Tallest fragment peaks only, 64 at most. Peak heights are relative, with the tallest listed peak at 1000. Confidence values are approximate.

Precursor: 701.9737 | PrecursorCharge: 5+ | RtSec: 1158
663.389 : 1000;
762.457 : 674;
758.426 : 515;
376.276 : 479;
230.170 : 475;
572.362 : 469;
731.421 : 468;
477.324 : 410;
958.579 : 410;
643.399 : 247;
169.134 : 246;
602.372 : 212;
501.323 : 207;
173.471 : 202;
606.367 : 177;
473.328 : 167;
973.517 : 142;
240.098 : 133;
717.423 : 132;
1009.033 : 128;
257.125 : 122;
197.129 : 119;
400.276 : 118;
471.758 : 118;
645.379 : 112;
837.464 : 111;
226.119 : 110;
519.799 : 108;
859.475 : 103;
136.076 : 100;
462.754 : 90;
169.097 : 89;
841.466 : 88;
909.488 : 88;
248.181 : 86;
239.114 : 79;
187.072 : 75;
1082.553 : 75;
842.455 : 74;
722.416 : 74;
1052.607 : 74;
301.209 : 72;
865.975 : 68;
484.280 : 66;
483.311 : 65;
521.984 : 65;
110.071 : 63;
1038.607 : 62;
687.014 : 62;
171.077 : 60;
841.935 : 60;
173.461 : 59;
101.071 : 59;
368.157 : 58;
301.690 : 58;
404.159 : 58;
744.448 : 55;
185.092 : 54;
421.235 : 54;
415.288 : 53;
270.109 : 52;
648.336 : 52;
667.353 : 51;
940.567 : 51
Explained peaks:
mz,ion
376.276,y1+ +K(+229.16)
477.324,y2+ +T
606.367,y3+ +E
663.389,y4+ +G
762.457,y5+ +V
958.579,y7+ +PV
301.209,b1+ +(+229.16)-A
400.276,b2+ +V
501.323,b3+ +T
572.362,b4+ +A
643.399,b5+ +A
758.426,b6+ +D
859.475,b7+ +T
731.421,b11++
837.464,b13++ +PN(+0.98)
865.975,b14++ +G
909.488,b15++ +S
973.517,b16++ +Q
1009.033,b17++ +A
1082.553,b18++ +M(+15.99)
645.379,y4-H2O+
744.448,y5-H2O+
940.567,y7-H2O+
483.311,b3-H2O+
841.466,b7-H2O+
722.416,b11-H2O++
473.328,a3+
169.134,PV-CO internal
187.072,AD internal
197.129,PV internal
226.119,QP internal
257.125,QQ internal
270.109,PN(+0.98)G internal
404.159,M(+15.99)QQ internal
415.288,GK(+229.16) internal
101.071,imm. Q
230.170,cleaved tag
Putative peptide: (+229.16)-AVTAADTTSGK(+229.16)PN(+0.98)GSQAM(+15.99)QQQPVVGETK(+229.16) (0.95)
Molecular formula: C139[13C]12H252N37[15N]3O52S
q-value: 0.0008
Protein: Uncharacterized protein (CTHT_0011430, G0S0W0)
Protein positions: 235-262
Protein's organism: Chaetomium thermophilum
Stretches of unproven order: T8-K11, P12-N13, P22-V23

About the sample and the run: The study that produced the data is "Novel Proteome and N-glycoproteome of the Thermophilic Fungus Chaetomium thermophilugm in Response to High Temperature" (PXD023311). Sample source (organism): Thermochaetoides thermophila. Peptides were produced with trypsin as the protease. Spectra were recorded on Q Exactive Plus using HCD fragmentation.